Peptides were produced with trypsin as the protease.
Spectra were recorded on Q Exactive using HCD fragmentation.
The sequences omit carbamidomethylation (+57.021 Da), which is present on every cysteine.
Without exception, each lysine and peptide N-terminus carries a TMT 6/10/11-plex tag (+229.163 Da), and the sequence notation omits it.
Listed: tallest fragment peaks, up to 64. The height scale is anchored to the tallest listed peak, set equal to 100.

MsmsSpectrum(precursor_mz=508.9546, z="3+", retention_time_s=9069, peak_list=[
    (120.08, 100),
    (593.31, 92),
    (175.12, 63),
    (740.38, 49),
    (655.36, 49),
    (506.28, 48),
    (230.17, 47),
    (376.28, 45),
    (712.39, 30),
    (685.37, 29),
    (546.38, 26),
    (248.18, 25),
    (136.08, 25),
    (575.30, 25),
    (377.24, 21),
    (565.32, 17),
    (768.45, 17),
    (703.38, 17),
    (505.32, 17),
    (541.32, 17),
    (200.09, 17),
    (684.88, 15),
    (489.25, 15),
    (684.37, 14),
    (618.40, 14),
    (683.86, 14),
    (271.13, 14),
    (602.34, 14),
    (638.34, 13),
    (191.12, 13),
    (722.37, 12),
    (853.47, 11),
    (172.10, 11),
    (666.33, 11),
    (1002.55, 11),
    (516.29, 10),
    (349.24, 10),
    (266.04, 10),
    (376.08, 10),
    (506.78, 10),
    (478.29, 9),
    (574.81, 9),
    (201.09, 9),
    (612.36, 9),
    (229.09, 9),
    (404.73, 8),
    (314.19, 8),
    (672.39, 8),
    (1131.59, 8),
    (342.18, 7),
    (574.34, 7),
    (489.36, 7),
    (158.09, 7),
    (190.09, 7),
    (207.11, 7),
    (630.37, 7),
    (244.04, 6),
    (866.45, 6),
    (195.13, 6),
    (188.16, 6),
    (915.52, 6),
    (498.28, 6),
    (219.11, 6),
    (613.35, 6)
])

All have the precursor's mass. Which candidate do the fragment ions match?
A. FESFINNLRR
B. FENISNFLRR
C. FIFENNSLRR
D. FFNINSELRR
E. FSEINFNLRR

The answer is A, FESFINNLRR. Count of matched b and y ions: 8 for A, 4 for B, 3 for C, 4 for D and 4 for E.

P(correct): 0.99
Peak labels:
  175.12 y1
  672.39 y5
  574.81 y9(2+)
  377.24 b1
  506.28 b2
  593.31 b3
  740.38 b4
  853.47 b5
  158.09 y1-NH3
  314.19 y2-NH3
  541.32 y4-NH3
  655.36 y5-NH3
  768.45 y6-NH3
  915.52 y7-NH3
  1002.55 y8-NH3
  1131.59 y9-NH3
  575.30 b3-H2O
  722.37 b4-H2O
  349.24 a1
  478.29 a2
  565.32 a3
  712.39 a4
  229.09 int(NN)
  342.18 int(INN)
  498.28 int(NNLR)
  120.08 F immonium
  230.17 cleaved tag